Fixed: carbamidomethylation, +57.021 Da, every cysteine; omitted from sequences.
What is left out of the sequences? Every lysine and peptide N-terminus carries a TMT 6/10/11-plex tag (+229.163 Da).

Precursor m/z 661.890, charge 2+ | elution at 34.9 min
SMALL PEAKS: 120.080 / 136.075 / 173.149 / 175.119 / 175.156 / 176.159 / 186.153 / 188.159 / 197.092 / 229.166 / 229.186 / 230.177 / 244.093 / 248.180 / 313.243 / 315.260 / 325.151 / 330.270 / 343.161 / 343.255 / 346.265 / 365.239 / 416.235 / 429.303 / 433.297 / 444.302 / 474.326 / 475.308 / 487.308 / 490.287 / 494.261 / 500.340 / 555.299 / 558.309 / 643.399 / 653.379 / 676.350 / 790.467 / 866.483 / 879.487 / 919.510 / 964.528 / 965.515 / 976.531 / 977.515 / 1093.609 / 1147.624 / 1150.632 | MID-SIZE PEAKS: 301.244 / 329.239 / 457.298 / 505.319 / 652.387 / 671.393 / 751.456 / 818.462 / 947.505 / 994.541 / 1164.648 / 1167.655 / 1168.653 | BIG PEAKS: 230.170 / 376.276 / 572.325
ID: VQDVFEK - near certain
Monoisotopic mass: 1321.7647 Da | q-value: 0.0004 | Species: Rattus norvegicus | Observed mass: 1321.765 Da
Peak annotations:
376.276 → y1
505.319 → y2
652.387 → y3
751.456 → y4
866.483 → y5
994.541 → y6
329.239 → b1
457.298 → b2
572.325 → b3
671.393 → b4
818.462 → b5
947.505 → b6
487.308 → y2-H2O
976.531 → y6-H2O
977.515 → y6-NH3
555.299 → b3-NH3
301.244 → a1
429.303 → a2
643.399 → a4
790.467 → a5
919.510 → a6
653.379 → parent-NH3^2
244.093 → internal QD
343.161 → internal QDV
120.080 → imm. F
230.170 → whole tag

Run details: The sample analysed here came from Rattus norvegicus. The digest was prepared with trypsin. Run on Orbitrap Fusion, fragmented with HCD.